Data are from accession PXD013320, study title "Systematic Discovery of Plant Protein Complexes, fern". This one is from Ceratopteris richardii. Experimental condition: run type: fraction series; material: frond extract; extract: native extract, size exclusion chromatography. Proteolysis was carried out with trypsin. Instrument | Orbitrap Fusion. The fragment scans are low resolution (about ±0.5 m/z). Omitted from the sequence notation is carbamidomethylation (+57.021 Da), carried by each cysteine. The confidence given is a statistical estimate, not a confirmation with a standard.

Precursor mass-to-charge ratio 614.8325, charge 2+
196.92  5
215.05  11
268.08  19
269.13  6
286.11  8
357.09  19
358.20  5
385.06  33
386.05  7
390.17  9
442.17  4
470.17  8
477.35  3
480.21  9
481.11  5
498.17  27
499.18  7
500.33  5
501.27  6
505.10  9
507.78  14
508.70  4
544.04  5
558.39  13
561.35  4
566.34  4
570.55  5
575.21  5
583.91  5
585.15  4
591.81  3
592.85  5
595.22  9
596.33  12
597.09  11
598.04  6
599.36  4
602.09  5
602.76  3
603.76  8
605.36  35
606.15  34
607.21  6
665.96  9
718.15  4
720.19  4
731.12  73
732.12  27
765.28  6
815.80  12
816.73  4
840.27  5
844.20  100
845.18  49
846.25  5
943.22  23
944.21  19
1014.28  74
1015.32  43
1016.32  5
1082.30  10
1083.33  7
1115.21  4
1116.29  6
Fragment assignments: y3 +GWK (390.17) | y6 +DPE (731.12) | y7 +L (844.20) | y8 +V (943.22) | y9 +A (1014.28) | y9^2 (507.78) | y10^2 +T (558.39) | b2 +IT (215.05) | b3 +A (286.11) | b4 +V (385.06) | b5 +L (498.17) | b10 (1082.30) | b2-18 (196.92) | b3-18 (268.08) | b5-18 (480.21) | b6-18 (595.22) | a4 (357.09) | a5 (470.17) | precursor-18^2 (605.36) | b4 M+1 (386.05) | b5 M+1 (499.18) | y6 M+1 (732.12) | y7 M+1 (845.18) | y9 M+1 (1015.32) | b10 M+1 (1083.33)
Leading candidate: ITAVLDPEGWK
ID confidence: 99%
Calculated mass: 1227.6499 Da | Explained intensity: 71% | Species: Ceratopteris richardii | Precursor neutral mass: 1227.650 Da | Stretches of unproven order: D6-E8, G9-W10